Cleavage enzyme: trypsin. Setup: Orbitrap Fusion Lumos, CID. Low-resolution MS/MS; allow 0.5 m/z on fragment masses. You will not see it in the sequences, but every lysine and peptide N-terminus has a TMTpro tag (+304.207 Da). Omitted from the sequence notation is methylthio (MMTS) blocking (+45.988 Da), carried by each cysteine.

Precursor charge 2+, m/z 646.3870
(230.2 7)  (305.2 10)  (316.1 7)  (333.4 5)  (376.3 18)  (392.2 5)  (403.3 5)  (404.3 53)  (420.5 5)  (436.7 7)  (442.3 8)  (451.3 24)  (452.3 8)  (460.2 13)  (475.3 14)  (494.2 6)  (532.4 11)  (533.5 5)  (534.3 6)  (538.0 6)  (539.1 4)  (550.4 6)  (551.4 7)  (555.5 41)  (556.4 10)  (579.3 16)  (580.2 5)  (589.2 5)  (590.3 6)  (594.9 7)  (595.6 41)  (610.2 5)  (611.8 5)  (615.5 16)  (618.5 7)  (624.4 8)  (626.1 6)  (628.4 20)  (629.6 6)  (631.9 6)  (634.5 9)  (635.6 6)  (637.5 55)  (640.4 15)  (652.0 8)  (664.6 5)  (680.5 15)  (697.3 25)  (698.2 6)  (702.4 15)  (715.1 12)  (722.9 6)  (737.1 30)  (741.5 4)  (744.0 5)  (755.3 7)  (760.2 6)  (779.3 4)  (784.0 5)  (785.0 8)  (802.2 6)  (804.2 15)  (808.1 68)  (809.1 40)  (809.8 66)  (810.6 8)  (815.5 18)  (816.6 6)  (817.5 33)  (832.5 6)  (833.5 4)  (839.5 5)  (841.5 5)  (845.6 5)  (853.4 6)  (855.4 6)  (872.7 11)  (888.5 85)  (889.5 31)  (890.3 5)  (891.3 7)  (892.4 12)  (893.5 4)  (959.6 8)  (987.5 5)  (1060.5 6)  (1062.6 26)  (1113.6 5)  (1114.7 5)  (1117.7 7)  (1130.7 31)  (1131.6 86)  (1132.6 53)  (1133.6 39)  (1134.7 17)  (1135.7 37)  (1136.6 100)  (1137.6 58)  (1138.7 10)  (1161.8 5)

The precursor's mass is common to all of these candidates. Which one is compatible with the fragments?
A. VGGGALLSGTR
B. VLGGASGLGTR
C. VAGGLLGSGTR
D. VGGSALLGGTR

Answer C: VAGGLLGSGTR.

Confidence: 0.99
Fragment ions:
* 316.1 = y3-NH3
* 333.4 = y3
* 376.3 = a1
* 403.3 = y4-NH3
* 404.3 = b1
* 460.2 = y5-NH3
* 475.3 = b2
* 532.4 = b3
* 533.5 = b3 iso1
* 589.2 = b4
* 590.3 = y6
* 637.5 = p-H2O^2+
* 702.4 = b5
* 815.5 = b6
* 816.6 = b6 iso1
* 817.5 = y9
* 872.7 = b7
* 888.5 = y10
* 889.5 = y10 iso1
* 959.6 = b8
* 1117.7 = b10